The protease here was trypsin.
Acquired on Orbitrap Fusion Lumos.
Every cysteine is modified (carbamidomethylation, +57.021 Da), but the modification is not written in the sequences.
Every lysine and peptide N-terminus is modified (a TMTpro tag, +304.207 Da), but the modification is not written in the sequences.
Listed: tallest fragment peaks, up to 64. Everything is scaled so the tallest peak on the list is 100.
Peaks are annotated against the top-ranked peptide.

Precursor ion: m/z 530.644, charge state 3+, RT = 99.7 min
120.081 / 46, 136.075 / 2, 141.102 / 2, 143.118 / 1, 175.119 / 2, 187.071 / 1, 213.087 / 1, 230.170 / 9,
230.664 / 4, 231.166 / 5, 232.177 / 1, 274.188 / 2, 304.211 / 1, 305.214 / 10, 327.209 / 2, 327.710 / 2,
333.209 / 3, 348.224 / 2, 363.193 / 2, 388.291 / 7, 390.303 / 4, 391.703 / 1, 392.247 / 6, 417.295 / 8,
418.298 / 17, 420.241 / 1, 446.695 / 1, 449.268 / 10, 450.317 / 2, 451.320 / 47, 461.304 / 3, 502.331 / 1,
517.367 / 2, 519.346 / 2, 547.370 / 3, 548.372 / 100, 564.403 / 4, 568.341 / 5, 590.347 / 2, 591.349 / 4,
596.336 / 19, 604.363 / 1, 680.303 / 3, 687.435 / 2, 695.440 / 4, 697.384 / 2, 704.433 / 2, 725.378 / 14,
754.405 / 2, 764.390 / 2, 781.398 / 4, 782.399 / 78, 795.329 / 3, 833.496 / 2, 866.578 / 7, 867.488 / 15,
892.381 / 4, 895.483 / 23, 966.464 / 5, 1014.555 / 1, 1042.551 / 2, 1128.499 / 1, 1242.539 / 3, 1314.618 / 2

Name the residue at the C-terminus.
Lysine, i.e. K.

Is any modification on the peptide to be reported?
The answer is no.

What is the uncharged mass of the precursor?
By the relation M = (m/z − 1.00728) × 3, M is 1588.910 Da.

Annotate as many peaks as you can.
y1 +K = 451.320, y2 +P = 548.372, y3 +F = 695.440, y3++ = 348.224, b1 +S = 392.247, b2 +G = 449.268, b3 +F = 596.336, b4 +E = 725.378, b5 +G = 782.399, b6 +L = 895.483, b7 +F = 1042.551, b5-H2O = 764.390, a3 = 568.341, a4 = 697.384, a5 = 754.405, a6 = 867.488, a7 = 1014.555, internal-EG = 187.071, immonium F = 120.081, intact tag = 305.214

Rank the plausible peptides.
1. SGFEGLFPK	99%